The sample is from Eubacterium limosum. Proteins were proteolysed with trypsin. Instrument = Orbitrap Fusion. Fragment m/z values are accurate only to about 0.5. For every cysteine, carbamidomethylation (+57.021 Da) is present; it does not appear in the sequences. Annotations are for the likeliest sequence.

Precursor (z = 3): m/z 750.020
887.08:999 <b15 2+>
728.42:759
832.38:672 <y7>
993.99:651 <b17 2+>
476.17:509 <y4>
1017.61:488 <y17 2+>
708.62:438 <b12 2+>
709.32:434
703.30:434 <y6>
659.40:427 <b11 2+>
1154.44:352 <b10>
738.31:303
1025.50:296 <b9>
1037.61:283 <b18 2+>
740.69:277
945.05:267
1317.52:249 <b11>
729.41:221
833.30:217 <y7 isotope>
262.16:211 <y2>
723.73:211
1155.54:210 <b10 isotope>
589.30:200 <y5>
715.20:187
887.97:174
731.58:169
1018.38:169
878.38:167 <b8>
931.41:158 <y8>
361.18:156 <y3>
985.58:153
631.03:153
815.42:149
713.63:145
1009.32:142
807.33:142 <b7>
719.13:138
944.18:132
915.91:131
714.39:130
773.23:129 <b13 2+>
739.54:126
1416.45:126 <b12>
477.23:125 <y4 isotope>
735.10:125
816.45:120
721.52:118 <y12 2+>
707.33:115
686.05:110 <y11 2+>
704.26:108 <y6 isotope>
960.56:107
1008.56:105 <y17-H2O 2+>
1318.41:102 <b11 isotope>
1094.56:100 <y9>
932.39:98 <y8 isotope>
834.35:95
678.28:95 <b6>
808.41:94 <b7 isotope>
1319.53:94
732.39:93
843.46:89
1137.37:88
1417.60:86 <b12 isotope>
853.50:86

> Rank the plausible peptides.
  TLDAYNEAFEYVENLDVSR (0.99)

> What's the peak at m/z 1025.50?
For m/z 1025.50, the assignment is b9: the first 9 residues (TLDAYNEAF), charge 1+.

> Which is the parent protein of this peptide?
Peptidase M16 (B2M23_10215, A0AAC9W358), residues 867 to 885 (shared; other genes: 1).

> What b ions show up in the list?
b6, b7, b8, b9, b10, b11, b12, b13, b15, b17 and b18.